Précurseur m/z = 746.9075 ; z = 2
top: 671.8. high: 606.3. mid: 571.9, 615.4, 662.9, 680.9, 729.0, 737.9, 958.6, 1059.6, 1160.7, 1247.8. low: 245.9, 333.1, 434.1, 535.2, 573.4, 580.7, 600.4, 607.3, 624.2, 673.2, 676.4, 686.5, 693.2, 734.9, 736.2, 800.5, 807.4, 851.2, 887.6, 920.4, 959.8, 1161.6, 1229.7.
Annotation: y3 at 333.1, y5 at 535.2, y6 at 606.3, y8 at 807.4, y9 at 920.4, b3 at 573.4, b4 at 686.5, b5 at 800.5, b6 at 887.6, b7 at 958.6, b8 at 1059.6, b9 at 1160.7, b10 at 1247.8, y7-NH3 at 676.4, b10-H2O at 1229.7, prec-H2O(2+) at 737.9, y6+i at 607.3, b7+i at 959.8, b9+i at 1161.6
Rank 1: (tmt)-ETLLNSATTSLN
Probability: 99%
Modifications: a TMT 6/10/11-plex tag on the N-terminus
Chemical formula: C60[13C]4H110N15[15N]O24
Share of listed intensity explained: 38%
Backbone bonds with an ion: 8 of 11
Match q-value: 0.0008
From protein: T-complex protein 1 subunit delta (CCT4, P50991)
Organism: Homo sapiens
Order not shown by the fragments: E1-L3, L11-N12

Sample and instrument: The biological material was derived from Homo sapiens. Lysates reduced (TCEP), alkylated (iodoacetamide), SP3 on-bead Lys-C/trypsin digestion, TMT labelling, pooling, high-pH reversed-phase fractionation into 24 fractions; LC-MS/MS with FAIMS on Orbitrap Fusion. The protein sample was treated with trypsin for digestion. Which instrument and fragmentation? Orbitrap Fusion and CID. MS2 resolution: low (0.5 m/z tolerance).